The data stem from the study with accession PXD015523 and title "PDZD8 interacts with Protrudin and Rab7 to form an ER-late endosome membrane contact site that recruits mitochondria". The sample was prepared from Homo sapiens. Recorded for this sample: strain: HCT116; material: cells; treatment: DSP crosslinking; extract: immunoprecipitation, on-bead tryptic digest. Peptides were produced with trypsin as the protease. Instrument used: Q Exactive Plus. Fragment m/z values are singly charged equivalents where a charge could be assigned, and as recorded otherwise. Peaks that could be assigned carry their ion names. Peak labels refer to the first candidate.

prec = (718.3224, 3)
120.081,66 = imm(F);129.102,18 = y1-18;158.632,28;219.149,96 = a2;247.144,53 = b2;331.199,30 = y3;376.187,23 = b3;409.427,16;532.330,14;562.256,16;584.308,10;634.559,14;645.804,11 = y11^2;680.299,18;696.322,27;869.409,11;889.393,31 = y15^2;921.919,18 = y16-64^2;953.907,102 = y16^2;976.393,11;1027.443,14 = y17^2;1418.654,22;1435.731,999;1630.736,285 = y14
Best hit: VFEM(ox)PNENDKLNDMEPSK [0.90]
PTMs: oxidation on M4
Precursor mass error: +0.0 ppm
Explained intensity: 39%
Precursor neutral mass: 2151.945 Da
Stretches of unproven order: P5-E7, N8-E15, P16-K18